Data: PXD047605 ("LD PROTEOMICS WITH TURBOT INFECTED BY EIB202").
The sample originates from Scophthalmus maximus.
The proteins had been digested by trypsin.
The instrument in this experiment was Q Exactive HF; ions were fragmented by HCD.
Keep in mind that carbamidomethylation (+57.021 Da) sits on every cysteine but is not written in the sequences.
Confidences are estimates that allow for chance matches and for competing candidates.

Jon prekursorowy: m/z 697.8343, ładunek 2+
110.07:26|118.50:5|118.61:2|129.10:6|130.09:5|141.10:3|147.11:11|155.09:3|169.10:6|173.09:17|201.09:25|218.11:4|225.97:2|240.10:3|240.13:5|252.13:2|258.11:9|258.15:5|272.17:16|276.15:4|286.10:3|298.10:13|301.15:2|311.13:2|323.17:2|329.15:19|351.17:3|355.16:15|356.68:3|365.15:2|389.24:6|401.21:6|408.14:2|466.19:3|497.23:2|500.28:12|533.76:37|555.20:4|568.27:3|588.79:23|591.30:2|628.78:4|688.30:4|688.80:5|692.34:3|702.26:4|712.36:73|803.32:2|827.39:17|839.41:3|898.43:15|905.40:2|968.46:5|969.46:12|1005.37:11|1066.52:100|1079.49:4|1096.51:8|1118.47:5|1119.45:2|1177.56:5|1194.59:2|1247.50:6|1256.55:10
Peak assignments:
- 141.10: int PA-CO
- 169.10: int PA
- 173.09: a2
- 201.09: b2
- 240.10: int EQ-H2O
- 240.13: int PAA
- 258.11: int EQ
- 272.17: y2
- 301.15: a3
- 311.13: b3-H2O
- 329.15: b3
- 355.16: int EQP
- 356.68: y6^2+
- 401.21: y3
- 497.23: b5
- 500.28: y4
- 533.76: y10^2+
- 568.27: b6
- 588.79: y11-H2O^2+
- 712.36: y6
- 827.39: y7
- 898.43: y8
- 969.46: y9
- 1066.52: y10
- 1177.56: y11-NH3
Top hit: AEQPAADPDVEPR (0.99)
Formula: C58H91N17O23; Precursor mass error: +4.8 ppm; Share of listed intensity explained: 69%; Order not fixed by the main ion series: A1-E2, P8-D9, P12-R13